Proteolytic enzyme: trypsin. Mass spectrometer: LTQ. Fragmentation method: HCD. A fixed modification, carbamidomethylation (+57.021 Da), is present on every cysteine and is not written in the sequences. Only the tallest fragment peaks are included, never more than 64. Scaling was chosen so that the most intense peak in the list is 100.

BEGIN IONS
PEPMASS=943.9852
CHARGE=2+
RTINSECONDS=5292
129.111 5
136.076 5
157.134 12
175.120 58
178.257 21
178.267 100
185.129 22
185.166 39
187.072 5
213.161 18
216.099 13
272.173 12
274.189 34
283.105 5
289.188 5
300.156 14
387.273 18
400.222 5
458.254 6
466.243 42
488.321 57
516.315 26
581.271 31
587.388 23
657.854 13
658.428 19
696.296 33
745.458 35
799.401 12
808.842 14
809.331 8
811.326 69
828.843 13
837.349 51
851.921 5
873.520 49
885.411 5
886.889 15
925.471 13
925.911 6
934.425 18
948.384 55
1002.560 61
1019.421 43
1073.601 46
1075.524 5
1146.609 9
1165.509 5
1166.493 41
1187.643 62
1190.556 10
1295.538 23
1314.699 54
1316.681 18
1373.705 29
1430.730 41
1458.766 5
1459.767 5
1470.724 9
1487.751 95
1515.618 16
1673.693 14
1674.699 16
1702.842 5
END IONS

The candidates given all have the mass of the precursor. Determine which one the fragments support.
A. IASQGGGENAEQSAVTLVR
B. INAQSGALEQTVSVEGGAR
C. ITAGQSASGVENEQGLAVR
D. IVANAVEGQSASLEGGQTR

Chosen: A (IASQGGGENAEQSAVTLVR). Count the b and y ions that match: 20 for A, 3 for B, 2 for C and 3 for D.

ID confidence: secure
Annotated peaks: 157.13 [a2], 175.12 [y1], 185.13 [b2], 185.17 [int(LV-28)], 187.07 [int(GE)], 213.16 [int(LV)], 216.10 [int(SQ)], 274.19 [y2], 387.27 [y3], 400.22 [b4], 488.32 [y4], 587.39 [y5], 658.43 [y6], 745.46 [y7], 799.40 [y16-18^2], 851.92 [y17^2], 873.52 [y8], 885.41 [b10], 1002.56 [y9], 1073.60 [y10], 1187.64 [y11], 1316.68 [y12], 1373.71 [y13], 1430.73 [y14], 1470.72 [y15-17], 1487.75 [y15], 1702.84 [y17]